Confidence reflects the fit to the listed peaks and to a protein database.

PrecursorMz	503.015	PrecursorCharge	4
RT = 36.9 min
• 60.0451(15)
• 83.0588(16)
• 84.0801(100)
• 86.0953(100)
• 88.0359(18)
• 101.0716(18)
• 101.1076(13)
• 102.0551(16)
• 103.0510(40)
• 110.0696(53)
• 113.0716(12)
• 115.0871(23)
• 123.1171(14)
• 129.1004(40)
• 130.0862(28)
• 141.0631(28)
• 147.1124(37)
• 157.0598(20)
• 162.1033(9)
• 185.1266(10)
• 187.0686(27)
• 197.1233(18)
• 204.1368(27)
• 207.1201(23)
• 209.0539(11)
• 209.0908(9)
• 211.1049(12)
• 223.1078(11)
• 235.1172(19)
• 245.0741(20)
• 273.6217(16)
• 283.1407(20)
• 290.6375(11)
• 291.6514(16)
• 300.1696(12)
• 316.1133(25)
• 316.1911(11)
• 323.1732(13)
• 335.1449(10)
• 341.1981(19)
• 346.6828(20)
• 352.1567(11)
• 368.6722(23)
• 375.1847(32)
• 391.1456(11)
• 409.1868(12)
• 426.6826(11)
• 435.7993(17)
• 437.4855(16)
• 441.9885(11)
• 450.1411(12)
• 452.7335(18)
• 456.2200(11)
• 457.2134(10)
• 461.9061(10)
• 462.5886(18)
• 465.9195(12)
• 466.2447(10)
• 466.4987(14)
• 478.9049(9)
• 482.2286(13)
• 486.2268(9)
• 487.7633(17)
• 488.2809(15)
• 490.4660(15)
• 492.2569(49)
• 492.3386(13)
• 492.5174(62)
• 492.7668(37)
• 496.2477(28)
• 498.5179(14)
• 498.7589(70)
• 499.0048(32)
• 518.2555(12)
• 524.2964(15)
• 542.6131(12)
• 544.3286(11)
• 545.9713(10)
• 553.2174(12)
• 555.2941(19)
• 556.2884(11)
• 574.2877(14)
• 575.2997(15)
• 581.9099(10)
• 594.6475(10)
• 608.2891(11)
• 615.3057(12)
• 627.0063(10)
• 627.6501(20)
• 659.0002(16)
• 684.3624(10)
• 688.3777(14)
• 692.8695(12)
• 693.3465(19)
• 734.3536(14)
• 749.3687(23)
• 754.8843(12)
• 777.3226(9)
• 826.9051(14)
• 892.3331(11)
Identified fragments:
- S immonium, 60.05
- K-NH3 immonium, 84.08
- L/I immonium, 86.10
- Q immonium, 101.07
- K immonium, 101.11
- a1+, 103.05
- H immonium, 110.07
- y1-NH3+, 130.09
- y1+, 147.11
- y2+, 204.14
- y3+, 341.20
- y6++, 346.68
- b6++, 368.67
- y7++, 375.18
- int(GHVD), 409.19
- y4+, 456.22
- b8++, 482.23
- y9++, 488.28
- p-H2O++++, 498.52
- p-NH3++++, 498.76
- p-NH3++++ isotope, 499.00
- y15+++, 545.97
- y5+, 555.29
- b10++, 574.29
- b5+, 608.29
- y17+++, 627.01
- y13-NH3++, 692.87
- y7+, 749.37
Leading candidate: (carb)-SDKPHQNLAIIGHVDHGK (prob. 0.70); SDK(carb)PHQNLAIIGHVDHGK (prob. 0.15)
Measured neutral mass: 2008.031 Da

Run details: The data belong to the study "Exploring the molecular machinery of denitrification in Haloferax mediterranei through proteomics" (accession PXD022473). Taxonomy: Haloferax mediterranei ATCC 33500. Conditions of this sample: strain: R-4 (ATCC 33500); material: membrane fraction (detergent micelles); genotype: wild type; treatment: anaerobic with 50 mM nitrate (denitrifying); time: 6 days anaerobic incubation; medium: 20% salt water with 0.5% yeast extract; extract: Triton X-100 solubilised membrane proteins; method: reversed-phase peptide LC, positive ESI QTOF, Auto MS/MS. Cleavage enzyme: trypsin. Which fragmentation method? CID.